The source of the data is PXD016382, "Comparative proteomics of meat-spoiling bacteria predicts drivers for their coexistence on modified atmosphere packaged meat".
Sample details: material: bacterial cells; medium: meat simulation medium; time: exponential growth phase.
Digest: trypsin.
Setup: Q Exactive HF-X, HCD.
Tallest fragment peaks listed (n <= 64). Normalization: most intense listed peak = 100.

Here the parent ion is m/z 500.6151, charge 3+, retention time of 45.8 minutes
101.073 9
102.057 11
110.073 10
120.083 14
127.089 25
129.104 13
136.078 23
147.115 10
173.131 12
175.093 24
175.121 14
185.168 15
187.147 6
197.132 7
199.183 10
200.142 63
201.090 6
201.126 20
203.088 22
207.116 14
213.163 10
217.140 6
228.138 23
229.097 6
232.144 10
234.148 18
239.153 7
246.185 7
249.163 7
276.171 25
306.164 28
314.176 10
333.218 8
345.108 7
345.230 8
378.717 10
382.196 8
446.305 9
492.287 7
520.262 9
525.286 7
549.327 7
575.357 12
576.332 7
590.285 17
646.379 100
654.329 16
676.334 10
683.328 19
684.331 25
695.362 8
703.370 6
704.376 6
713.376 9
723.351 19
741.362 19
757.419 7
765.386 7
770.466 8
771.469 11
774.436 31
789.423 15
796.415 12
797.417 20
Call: VRPN[Deamidated]GESLAELVSK
Assignment confidence: fairly confident
Close rivals: none close
Chemical formula: C64H110N18O23
Share of listed intensity explained: 17%
Backbone bonds with an ion: 7 of 13
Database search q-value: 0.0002
From protein: Putative N-acetylmannosamine-6-phosphate 2-epimerase (nanE, A0A1D2KAI5)
Position in protein: 106-119
Residues the ladder does not order: V1-G5, L8-E10
Annotation:
101.073 9 unknown
102.057 11 immonium E
110.073 10 unknown
120.083 14 b2-NH3^2
127.089 25 unknown
129.104 13 y1-H2O
136.078 23 unknown
147.115 10 y1
173.131 12 unknown
175.093 24 unknown
175.121 14 unknown
185.168 15 unknown
187.147 6 unknown
197.132 7 unknown
199.183 10 unknown
200.142 63 unknown
201.090 6 unknown
201.126 20 unknown
203.088 22 unknown
207.116 14 unknown
213.163 10 unknown
217.140 6 unknown
228.138 23 unknown
229.097 6 unknown
232.144 10 unknown
234.148 18 y2
239.153 7 b2-NH3
246.185 7 unknown
249.163 7 unknown
276.171 25 unknown
306.164 28 unknown
314.176 10 internal LAE
333.218 8 y3
345.108 7 unknown
345.230 8 unknown
378.717 10 unknown
382.196 8 unknown
446.305 9 y4
492.287 7 unknown
520.262 9 unknown
525.286 7 b5
549.327 7 unknown
575.357 12 unknown
576.332 7 unknown
590.285 17 unknown
646.379 100 unknown
654.329 16 b6
676.334 10 unknown
683.328 19 unknown
684.331 25 unknown
695.362 8 unknown
703.370 6 unknown
704.376 6 unknown
713.376 9 unknown
723.351 19 b7-H2O
741.362 19 b7
757.419 7 unknown
765.386 7 unknown
770.466 8 unknown
771.469 11 unknown
774.436 31 unknown
789.423 15 unknown
796.415 12 unknown
797.417 20 unknown